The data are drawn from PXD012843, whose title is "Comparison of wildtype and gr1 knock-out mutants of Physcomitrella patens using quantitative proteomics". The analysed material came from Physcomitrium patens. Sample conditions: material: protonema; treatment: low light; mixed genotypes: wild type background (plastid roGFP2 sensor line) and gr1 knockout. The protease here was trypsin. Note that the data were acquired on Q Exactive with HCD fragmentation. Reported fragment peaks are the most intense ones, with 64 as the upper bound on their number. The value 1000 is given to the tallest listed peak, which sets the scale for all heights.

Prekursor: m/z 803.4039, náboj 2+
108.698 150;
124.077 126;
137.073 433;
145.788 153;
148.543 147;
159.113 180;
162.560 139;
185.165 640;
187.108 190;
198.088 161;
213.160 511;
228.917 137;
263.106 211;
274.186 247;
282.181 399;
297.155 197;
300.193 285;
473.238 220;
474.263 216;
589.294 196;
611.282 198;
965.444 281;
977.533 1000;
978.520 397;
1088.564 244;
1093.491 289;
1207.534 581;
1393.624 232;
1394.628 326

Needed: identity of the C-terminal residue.
R (arginine).

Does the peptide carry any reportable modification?
Nope.

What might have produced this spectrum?
VISVNQDNFDAEVR
Reliability: 90%
Runners-up: none found

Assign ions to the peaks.
m/z 185.165: a2
m/z 1207.534: y10
m/z 213.160: b2
m/z 282.181: b3-H2O
m/z 1394.628: y12 M+1
m/z 1093.491: y9
m/z 300.193: b3
m/z 965.444: y8
m/z 274.186: y2
m/z 1393.624: y12
m/z 474.263: y4
m/z 589.294: y5
m/z 187.108: internal SV
m/z 159.113: internal SV-CO